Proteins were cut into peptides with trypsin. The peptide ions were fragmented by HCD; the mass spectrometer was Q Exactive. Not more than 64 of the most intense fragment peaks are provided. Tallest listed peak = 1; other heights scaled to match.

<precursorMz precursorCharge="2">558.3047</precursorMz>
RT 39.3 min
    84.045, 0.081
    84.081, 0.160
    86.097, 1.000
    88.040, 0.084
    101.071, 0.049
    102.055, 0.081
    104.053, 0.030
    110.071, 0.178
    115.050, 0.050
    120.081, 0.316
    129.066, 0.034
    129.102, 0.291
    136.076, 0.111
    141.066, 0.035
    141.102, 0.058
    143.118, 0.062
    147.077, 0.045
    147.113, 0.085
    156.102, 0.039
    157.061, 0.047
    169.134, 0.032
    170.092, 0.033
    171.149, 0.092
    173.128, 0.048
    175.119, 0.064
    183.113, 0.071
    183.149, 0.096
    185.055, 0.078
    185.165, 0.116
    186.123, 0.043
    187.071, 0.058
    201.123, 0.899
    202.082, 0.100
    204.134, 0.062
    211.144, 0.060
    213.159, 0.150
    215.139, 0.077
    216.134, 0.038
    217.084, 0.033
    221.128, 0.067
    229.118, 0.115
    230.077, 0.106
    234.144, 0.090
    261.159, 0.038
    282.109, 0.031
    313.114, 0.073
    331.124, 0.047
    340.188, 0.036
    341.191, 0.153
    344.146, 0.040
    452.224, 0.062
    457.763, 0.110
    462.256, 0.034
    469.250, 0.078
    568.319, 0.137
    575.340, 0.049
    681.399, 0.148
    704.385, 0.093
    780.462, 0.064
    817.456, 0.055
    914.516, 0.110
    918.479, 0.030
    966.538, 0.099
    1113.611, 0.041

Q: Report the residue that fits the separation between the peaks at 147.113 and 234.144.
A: A gap of 87.031 fits serine (S), residue mass 87.032.

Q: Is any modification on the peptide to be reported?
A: No, none to report.

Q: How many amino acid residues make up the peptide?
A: The peptide has 10 residues.

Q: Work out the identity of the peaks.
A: Imm-E-H2O at 84.045, Imm-K-NH3 at 84.081, Imm-L/I at 86.097, Imm-D at 88.040, Imm-E at 102.055, y1-H2O at 129.102, y1 at 147.113, b2-NH3 at 185.055, b2 at 202.082, y2-H2O at 216.134, y2 at 234.144, b3-NH3 at 282.109, internal PLE at 340.188, y8²⁺ at 457.763, y4 at 462.256, y5 at 575.340, y6 at 704.385, y8 at 914.516

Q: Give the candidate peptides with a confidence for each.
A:
1. SNPLELLDSK, 90%

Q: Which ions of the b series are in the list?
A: b2.

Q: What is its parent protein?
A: Inosine 5-monophosphate dehydrogenase (HMP0721_0243, E6ME10, Pseudoramibacter alactolyticus), residues 220 to 229.

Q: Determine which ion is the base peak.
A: The peak at m/z 86.097 belongs to Imm-L/I, i.e. the immonium ion of leucine or isoleucine.

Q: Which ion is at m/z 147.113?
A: The peak at m/z 147.113 belongs to y1, i.e. the last residue (K), charge 1+.